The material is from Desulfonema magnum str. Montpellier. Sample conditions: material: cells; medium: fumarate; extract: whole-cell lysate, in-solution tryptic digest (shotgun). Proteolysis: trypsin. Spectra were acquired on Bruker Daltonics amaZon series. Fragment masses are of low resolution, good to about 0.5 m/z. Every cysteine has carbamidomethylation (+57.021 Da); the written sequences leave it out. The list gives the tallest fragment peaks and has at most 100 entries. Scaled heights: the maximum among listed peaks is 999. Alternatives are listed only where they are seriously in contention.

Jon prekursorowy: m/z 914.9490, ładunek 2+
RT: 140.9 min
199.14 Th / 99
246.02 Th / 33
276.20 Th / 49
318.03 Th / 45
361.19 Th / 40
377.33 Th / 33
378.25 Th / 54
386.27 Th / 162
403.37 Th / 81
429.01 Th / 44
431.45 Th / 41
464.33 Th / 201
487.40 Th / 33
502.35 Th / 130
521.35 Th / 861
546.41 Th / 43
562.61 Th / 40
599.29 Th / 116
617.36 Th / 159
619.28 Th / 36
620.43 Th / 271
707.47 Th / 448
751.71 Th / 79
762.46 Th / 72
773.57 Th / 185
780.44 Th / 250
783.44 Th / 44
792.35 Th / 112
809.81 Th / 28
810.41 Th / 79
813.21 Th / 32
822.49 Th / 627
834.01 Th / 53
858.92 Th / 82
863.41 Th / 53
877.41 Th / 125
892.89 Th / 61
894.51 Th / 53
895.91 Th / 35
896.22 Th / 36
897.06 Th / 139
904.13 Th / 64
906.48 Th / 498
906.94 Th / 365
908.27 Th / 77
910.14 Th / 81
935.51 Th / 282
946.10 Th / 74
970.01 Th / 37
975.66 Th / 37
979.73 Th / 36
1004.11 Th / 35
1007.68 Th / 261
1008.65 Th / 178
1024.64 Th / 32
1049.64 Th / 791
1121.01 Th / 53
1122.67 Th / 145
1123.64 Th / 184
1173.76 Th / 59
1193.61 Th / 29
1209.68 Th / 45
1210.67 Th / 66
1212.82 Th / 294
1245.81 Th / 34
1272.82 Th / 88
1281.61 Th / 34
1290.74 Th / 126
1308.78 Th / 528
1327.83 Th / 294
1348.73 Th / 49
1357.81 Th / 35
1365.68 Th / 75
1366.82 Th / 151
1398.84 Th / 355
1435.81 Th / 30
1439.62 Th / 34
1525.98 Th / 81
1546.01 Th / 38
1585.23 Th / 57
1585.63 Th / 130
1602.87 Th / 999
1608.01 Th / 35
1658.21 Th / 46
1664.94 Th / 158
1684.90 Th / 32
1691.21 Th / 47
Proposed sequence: IIGFADYNIDSVGSMVK
Conf.: near certain
Alternative assignments: none close
Elemental formula: C82H129N19O26S
Calculated mass: 1827.9077 Da
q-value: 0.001
Source protein: Quinone interacting membrane bound oxidoreductase, subunit B (qmoB, A0A975BTP3)
Position in protein: 613-629
Residues whose order the peaks leave open: M15-K17
Ion assignments: [(199.14, "a2"), (377.33, "y3"), (403.37, "a4"), (431.45, "b4"), (464.33, "y4"), (502.35, "b5"), (521.35, "y5"), (599.29, "b6-H2O"), (617.36, "b6"), (620.43, "y6"), (707.47, "y7"), (762.46, "b7-H2O"), (773.57, "y14^2"), (780.44, "b7"), (822.49, "y8"), (858.92, "y16^2"), (877.41, "b8-NH3"), (894.51, "b8"), (906.94, "precursor-NH3^2"), (935.51, "y9"), (1007.68, "b9"), (1008.65, "b9 iso1"), (1049.64, "y10"), (1122.67, "b10"), (1209.68, "b11"), (1212.82, "y11"), (1290.74, "b12-H2O"), (1308.78, "b12"), (1327.83, "y12"), (1348.73, "b13-NH3"), (1365.68, "b13"), (1398.84, "y13"), (1435.81, "b14-NH3"), (1602.87, "y15"), (1664.94, "b16-H2O")]